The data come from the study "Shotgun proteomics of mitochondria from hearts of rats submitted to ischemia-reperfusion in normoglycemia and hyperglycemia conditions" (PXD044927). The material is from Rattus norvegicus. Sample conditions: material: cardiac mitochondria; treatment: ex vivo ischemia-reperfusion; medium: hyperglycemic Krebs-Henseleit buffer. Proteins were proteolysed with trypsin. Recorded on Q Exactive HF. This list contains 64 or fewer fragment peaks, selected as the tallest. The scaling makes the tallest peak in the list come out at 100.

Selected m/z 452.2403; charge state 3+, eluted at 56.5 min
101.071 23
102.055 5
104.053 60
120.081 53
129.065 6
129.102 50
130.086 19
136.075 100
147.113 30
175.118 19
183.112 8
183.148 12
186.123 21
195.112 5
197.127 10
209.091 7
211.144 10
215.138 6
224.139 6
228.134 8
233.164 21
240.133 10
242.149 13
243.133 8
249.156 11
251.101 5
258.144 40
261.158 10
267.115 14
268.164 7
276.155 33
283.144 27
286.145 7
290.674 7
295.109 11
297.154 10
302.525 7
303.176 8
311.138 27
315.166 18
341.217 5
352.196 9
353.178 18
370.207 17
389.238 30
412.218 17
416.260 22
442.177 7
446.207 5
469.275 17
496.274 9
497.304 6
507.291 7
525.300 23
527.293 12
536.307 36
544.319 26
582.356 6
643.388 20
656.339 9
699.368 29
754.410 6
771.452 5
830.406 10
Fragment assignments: 136.075 = Imm-Y | 104.053 = Imm-M | 120.081 = Imm-F | 129.102 = y1-H2O | 258.144 = y2-H2O | 536.307 = y4 | 276.155 = y2 | 147.113 = y1 | 389.238 = y3 | 699.368 = y5 | 311.138 = internal YF | 283.144 = internal YF-CO | 525.300 = b5 | 186.123 = b2 | 233.164 = internal FI-CO | 130.086 = y1-NH3 | 315.166 = b3 | 412.218 = b4 | 267.115 = internal MY-CO | 183.148 = internal PL-CO | 295.109 = internal MY | 211.144 = internal PL | 830.406 = y6 | 261.158 = internal FI | 297.154 = b3-H2O | 656.339 = b6 | 243.133 = internal IE | 442.177 = internal MYF | 507.291 = b5-H2O | 497.304 = a5 | 215.138 = internal IE-CO | 102.055 = Imm-E
Call: GKEPLMYFIEK, 0.99
Mods: none; Chemical formula: C64H99N13O17S; Calculated mass: 1353.7003 Da; Precursor mass error: -0.9 ppm; Explained intensity: 69%; Bonds covered: 9 of 10; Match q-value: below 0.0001; From protein: Myomesin 2 (Myom2, A0A8I6AC90); Organism: Rattus norvegicus; Measured neutral mass: 1353.699 Da